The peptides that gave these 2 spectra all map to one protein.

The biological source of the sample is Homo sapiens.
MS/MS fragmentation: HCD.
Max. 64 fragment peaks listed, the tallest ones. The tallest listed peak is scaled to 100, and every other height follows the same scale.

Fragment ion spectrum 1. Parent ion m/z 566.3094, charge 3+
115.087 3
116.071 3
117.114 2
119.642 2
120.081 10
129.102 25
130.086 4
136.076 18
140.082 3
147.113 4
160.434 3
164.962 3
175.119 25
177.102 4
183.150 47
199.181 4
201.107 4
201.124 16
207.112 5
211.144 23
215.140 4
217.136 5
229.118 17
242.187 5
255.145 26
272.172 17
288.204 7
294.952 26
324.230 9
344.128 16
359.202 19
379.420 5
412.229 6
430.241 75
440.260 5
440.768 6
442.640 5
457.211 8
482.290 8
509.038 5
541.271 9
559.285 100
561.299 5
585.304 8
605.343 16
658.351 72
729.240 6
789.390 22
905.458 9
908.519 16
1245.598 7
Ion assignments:
  175.119 y1
  272.172 y2
  359.202 y3
  430.241 y4
  559.285 y5
  658.351 y6
  789.390 y7
  1245.598 y11
  211.144 b2
  324.230 b3
  255.145 y2-17
  412.229 y4-18
  207.112 y4-17^2
  541.271 y5-18
  183.150 a2
  201.124 int(DL-28)
  229.118 int(DL)
  242.187 int(LK)
  344.128 int(PMD)
  457.211 int(PMDL)
Call: PILKPMDLMVEASPR (99%)

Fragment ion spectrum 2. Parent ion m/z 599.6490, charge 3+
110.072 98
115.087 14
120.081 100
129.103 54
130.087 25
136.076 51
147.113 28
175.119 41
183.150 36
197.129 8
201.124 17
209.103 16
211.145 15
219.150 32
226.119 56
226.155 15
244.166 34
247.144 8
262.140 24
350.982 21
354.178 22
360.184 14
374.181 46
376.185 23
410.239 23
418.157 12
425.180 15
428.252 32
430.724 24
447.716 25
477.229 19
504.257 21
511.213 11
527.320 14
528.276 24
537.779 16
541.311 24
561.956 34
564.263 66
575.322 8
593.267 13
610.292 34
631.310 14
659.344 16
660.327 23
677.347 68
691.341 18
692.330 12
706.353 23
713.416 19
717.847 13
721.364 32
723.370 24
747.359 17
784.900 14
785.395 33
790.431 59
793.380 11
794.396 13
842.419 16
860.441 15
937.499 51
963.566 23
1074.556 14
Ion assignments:
  147.113 y1
  262.140 y2
  376.185 y3
  477.229 y4
  564.263 y5
  677.347 y6
  790.431 y7
  937.499 y8
  1074.556 y9
  537.779 y9^2
  842.419 y15^2
  561.956 y15^3
  211.145 b2
  723.370 b7
  860.441 b8
  430.724 b8^2
  504.257 b9^2
  129.103 y1-18
  130.087 y1-17
  659.344 y6-18
  660.327 y6-17
  721.364 y13-17^2
  784.900 y14-18^2
  785.395 y14-17^2
  706.353 b7-17
  183.150 a2
  201.124 int(LS)
  209.103 int(AH)
  226.119 int(PQ)
  354.178 int(PQQ)
  418.157 int(STND)
  610.292 int(PQQNAA)
  110.072 imm. H
  120.081 imm. F
Call: LPQQNAAHFLLSTNDK (99%)

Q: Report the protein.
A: Serine/threonine-protein phosphatase 2A 55 kDa regulatory subunit B delta isoform (PPP2R2D, Q66LE6).

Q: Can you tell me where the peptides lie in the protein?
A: LPQQNAAHFLLSTNDK (108-123), PILKPMDLMVEASPR (161-175).

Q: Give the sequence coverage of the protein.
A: Residue count: 31 covered of 453 total (7%).